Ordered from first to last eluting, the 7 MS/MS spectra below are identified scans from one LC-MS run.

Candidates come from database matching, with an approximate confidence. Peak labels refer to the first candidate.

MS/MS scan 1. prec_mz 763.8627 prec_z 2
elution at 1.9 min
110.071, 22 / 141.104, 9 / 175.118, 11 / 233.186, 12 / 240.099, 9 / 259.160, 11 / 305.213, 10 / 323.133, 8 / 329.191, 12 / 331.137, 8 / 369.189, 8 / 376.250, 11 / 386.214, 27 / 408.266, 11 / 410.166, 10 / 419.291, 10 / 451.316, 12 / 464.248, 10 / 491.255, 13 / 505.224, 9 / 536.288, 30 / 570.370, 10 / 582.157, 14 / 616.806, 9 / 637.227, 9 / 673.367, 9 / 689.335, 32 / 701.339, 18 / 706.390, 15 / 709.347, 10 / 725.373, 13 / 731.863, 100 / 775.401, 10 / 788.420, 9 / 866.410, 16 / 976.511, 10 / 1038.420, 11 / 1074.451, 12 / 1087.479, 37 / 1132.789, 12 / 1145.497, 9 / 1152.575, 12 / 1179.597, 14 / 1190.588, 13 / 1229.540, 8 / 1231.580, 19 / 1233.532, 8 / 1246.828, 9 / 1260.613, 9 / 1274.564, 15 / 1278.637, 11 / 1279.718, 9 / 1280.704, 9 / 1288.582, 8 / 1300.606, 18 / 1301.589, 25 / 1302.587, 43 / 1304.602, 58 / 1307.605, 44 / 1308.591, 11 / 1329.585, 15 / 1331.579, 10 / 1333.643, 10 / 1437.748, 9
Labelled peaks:
175.12	y(1)
329.19	y(3)
386.21	y(4)
376.25	b(1)
536.29	b(2)
706.39	b(4)
866.41	b(5)
369.19	y(4)-NH3
1087.48	y(11)-CH4SO
1231.58	b(10)-CH4SO
731.86	precursor-CH4SO^2
305.21	cleaved tag
Candidate: [TMTpro]-AC[Carbamidomethyl]LGC[Carbamidomethyl]M[Oxidation]GAGPGR
Conf.: 0.90
Competing matches: none in contention

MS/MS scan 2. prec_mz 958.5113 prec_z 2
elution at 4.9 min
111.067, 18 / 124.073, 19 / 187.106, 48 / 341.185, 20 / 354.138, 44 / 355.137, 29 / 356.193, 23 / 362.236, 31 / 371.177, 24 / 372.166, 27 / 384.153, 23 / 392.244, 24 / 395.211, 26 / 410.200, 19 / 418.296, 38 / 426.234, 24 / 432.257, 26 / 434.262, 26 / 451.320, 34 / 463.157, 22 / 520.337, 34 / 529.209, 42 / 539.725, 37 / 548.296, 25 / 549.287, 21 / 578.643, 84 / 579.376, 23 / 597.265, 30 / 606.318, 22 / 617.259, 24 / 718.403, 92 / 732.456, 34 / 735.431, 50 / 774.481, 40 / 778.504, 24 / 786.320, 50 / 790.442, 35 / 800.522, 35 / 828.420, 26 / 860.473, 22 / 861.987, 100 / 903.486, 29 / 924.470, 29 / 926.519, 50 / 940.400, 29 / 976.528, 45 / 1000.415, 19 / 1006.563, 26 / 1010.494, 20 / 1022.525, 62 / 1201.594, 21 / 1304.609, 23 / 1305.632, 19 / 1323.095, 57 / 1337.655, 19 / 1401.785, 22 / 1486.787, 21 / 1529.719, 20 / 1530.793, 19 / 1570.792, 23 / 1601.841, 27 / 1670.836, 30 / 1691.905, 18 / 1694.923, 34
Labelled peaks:
451.32	y(1)
579.38	y(2)
434.26	b(1)
548.30	b(2)
718.40	b(4)
903.49	b(6)
1337.66	b(9)
1006.56	y(6)-CH4SO
926.52	precursor-CH4SO^2
Candidate: [TMTpro]-ENLGQGWM[Oxidation]TQK[TMTpro]
Conf.: 0.90
Competing matches: none in contention

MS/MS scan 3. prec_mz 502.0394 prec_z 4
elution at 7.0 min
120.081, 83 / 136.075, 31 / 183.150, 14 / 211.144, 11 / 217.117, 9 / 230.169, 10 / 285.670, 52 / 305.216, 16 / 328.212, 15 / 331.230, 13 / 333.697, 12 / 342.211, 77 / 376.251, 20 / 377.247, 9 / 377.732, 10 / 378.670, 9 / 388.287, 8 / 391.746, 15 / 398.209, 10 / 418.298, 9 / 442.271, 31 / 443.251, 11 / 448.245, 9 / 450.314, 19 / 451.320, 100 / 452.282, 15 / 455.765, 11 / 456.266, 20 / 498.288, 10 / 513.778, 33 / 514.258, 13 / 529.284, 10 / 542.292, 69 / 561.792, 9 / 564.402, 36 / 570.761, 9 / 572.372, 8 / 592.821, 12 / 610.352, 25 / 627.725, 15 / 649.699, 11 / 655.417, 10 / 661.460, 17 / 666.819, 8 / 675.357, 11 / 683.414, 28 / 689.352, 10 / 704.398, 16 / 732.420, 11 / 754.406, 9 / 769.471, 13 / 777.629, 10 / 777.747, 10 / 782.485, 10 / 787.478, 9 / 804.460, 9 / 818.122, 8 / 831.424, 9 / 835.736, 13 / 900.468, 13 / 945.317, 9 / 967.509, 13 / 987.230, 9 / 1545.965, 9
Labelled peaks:
451.32	y(1)
564.40	y(2)
661.46	y(3)
331.23	y(3)^2
442.27	b(1)
285.67	b(2)^2
683.41	b(3)
342.21	b(3)^2
782.49	b(4)
391.75	b(4)^2
456.27	b(5)^2
513.78	b(6)^2
542.29	b(7)^2
333.70	b(3)-NH3^2
655.42	a(3)
183.15	int PL-CO
211.14	int PL
120.08	Imm-F
305.22	cleaved tag
Candidate: [TMTpro]-HQLVEDGFNPLK[TMTpro]
Conf.: 0.99
Competing matches: none in contention

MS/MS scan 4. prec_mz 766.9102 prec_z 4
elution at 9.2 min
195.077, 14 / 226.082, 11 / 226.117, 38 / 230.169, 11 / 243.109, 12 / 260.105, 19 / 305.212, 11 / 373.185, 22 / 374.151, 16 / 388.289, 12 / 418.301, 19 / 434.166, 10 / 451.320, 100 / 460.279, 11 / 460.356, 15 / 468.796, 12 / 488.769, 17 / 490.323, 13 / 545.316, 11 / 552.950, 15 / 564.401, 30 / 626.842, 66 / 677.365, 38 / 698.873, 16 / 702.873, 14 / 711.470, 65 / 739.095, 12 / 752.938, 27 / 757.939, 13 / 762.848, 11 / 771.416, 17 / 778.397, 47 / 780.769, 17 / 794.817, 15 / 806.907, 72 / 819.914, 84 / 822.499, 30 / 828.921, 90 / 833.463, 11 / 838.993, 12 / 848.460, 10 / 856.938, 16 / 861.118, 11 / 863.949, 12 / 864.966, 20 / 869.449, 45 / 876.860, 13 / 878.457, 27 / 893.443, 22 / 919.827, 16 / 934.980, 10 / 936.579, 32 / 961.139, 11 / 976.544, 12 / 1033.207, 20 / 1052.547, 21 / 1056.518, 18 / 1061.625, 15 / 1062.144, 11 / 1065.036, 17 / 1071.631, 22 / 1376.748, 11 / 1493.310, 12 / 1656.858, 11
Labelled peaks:
451.32	y(1)
564.40	y(2)
711.47	y(3)
936.58	y(5)
468.80	y(5)^2
418.30	b(1)
976.54	b(6)
488.77	b(6)^2
545.32	b(7)^2
626.84	b(8)^2
677.37	b(9)^2
778.40	b(11)^2
1656.86	b(12)
828.92	b(12)^2
878.46	b(13)^2
1065.04	b(16)^2
822.50	y(4)-NH3
460.28	y(5)-NH3^2
1071.63	b(7)-H2O
819.91	b(12)-H2O^2
869.45	b(13)-H2O^2
934.98	b(14)-H2O^2
1056.52	b(16)-NH3^2
226.12	int PQ
243.11	int QN
260.11	int MQ
373.19	int PQF
374.15	int MQN
305.21	cleaved tag
Candidate: [TMTpro]-IRGESELYTSDTVMQNPQFIK[TMTpro]
Conf.: 0.99
Competing matches: none in contention

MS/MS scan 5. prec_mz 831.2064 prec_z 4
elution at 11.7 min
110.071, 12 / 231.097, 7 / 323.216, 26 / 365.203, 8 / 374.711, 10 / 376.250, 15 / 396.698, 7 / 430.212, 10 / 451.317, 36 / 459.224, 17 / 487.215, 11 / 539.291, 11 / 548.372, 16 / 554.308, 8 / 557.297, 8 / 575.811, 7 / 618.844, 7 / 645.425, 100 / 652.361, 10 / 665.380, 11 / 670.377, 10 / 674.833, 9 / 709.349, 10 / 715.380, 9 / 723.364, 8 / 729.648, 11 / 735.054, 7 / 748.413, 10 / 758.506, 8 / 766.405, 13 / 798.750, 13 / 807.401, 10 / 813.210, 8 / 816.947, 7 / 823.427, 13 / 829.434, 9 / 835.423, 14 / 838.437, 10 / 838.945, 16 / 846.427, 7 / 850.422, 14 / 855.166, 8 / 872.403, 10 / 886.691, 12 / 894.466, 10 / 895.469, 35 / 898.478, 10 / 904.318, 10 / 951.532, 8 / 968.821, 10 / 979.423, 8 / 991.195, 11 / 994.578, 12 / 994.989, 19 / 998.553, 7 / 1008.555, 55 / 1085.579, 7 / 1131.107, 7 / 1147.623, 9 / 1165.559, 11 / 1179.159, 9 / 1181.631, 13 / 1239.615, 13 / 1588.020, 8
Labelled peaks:
451.32	y(1)
548.37	y(2)
645.43	y(3)
323.22	y(3)^2
758.51	y(4)
376.25	b(1)
665.38	b(4)
895.47	b(6)
1008.56	b(7)
748.41	b(5)-H2O
487.22	int PPEY
Candidate: [TMTpro]-ATSTTELPPEYLTSPLSQQSQLPPK[TMTpro]
Conf.: 0.90
Competing matches: none in contention

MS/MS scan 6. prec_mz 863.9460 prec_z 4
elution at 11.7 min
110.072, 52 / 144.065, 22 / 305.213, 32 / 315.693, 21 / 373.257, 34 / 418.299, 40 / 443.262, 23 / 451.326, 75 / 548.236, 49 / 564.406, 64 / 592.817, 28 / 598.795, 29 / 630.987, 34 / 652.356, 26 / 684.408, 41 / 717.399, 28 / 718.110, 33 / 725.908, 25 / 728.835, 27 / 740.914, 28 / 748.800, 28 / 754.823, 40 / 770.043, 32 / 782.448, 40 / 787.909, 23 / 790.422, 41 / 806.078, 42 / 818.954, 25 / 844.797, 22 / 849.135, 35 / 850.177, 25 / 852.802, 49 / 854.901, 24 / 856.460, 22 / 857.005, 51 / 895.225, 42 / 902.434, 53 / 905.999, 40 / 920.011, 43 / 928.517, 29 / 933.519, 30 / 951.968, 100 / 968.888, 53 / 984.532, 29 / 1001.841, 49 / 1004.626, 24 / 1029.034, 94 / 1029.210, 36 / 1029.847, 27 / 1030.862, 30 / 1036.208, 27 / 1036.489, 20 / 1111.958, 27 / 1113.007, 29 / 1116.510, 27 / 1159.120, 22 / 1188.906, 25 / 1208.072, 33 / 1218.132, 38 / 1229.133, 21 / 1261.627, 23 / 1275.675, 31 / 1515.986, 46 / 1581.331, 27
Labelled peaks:
451.33	y(1)
564.41	y(2)
1261.63	y(19)^2
418.30	b(1)
920.01	b(14)^2
984.53	b(15)^2
110.07	Imm-H
Candidate: [TMTpro]-LGNLQTLDLSHNDIEASDC[Carbamidomethyl]C[Carbamidomethyl]SLQLK[TMTpro]
Conf.: 0.90
Competing matches: none in contention

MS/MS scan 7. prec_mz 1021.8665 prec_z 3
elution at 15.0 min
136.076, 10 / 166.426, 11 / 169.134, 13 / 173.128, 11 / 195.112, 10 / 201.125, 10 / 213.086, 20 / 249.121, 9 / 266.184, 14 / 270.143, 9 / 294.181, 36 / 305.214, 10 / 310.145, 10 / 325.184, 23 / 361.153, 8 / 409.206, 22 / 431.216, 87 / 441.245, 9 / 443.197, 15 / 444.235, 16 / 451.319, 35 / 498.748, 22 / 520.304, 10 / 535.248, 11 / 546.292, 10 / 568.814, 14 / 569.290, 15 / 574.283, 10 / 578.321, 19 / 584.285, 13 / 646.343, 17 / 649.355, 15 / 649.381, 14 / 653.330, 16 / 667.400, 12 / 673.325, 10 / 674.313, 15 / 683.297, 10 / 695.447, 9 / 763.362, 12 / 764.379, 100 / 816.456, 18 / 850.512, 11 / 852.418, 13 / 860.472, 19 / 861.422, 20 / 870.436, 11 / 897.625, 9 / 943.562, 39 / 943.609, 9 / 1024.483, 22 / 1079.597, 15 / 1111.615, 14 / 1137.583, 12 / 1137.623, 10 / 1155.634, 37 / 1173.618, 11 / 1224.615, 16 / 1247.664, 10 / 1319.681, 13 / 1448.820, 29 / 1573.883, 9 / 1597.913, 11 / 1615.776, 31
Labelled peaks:
451.32	y(1)
695.45	y(3)
943.56	y(5)
1155.63	y(7)
578.32	y(7)^2
1448.82	y(10)
520.30	b(2)
649.36	b(3)
764.38	b(4)
861.42	b(5)
1024.48	b(6)
1137.58	b(7)
1224.62	b(8)
1615.78	b(11)
1137.62	y(7)-H2O
1319.68	b(9)-H2O
294.18	int PPV
409.21	int DPPV
574.28	int PDFTI
653.33	int PPVPDF
136.08	Imm-Y
305.21	cleaved tag
Candidate: [TMTpro]-SQEDPYLSIYDPPVPDFTIMK[TMTpro]
Conf.: 0.99
Competing matches: none in contention

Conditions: The material is from Homo sapiens. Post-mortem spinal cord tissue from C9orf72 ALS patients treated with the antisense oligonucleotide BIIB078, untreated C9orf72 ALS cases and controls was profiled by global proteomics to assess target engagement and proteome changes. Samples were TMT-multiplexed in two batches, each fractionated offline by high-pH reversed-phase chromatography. Sample details: run type: fraction series; material: spinal cord tissue; extract: high-pH reversed-phase peptide fraction; fraction: 87. Proteolytic enzyme: trypsin. Run on Orbitrap Astral, fragmented with HCD.